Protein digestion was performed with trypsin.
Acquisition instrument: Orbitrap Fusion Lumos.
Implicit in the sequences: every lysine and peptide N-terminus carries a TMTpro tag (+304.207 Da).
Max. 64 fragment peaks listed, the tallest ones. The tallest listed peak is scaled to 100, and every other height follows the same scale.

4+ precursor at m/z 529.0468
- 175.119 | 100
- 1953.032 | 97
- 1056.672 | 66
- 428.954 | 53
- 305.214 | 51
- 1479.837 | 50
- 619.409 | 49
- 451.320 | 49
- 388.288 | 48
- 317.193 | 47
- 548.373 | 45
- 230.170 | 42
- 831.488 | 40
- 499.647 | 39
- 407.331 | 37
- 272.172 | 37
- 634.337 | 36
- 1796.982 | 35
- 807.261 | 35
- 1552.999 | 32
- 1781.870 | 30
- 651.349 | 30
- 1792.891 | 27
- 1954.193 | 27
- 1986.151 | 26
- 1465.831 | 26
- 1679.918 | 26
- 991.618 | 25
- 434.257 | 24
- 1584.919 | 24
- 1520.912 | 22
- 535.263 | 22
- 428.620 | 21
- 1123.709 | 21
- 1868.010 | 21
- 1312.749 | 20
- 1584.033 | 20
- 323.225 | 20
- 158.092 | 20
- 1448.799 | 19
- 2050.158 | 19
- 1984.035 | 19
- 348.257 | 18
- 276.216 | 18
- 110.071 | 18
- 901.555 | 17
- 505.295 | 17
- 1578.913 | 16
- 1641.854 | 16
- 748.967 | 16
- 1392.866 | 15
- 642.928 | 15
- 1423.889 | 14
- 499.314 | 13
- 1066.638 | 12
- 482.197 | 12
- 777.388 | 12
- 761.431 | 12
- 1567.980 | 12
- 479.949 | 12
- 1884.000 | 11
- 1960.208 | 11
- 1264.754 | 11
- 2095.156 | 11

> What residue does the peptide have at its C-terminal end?
The residue is arginine (R).

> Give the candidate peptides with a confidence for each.
EAEKRNELW[Dioxidation]AAR
ID confidence: 90%

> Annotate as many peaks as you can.
* 158.092 = y1-NH3
* 175.119 = y1
* 305.214 = whole tag
* 317.193 = y3
* 434.257 = b1
* 505.295 = b2
* 535.263 = y4
* 634.337 = b3
* 777.388 = y6
* 1066.638 = b4
* 1448.799 = b7-NH3
* 1465.831 = b7
* 1479.837 = y9
* 1578.913 = b8
* 1679.918 = y11
* 1796.982 = b9
* 1868.010 = b10

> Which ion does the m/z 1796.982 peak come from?
Peak at m/z 1796.982, assigned b9: the first 9 residues (EAEKRNELW), charge 1+.